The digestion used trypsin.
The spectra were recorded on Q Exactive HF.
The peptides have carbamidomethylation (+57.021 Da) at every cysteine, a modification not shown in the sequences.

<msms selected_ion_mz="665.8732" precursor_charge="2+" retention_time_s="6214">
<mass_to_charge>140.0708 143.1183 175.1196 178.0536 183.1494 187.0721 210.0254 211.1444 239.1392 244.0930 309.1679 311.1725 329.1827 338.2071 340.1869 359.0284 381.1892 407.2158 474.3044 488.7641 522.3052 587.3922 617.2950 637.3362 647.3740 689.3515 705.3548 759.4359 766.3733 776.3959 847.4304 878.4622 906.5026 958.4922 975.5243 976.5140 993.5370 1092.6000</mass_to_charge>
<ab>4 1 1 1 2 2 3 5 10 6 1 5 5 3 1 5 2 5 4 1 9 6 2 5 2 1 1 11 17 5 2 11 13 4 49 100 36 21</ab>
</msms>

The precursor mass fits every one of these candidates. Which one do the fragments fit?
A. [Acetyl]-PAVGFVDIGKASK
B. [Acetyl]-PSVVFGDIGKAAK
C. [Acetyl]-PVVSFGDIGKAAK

C fits best.

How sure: very high
Peaks accounted for: 140.0708 [b1], 211.1444 [a2], 239.1392 [b2], 338.2071 [b3], 474.3044 [y5], 488.7641 [y10-NH3^2], 587.3922 [y6], 759.4359 [y8], 906.5026 [y9], 975.5243 [y10-H2O], 976.5140 [y10-NH3], 993.5370 [y10], 1092.6000 [y11]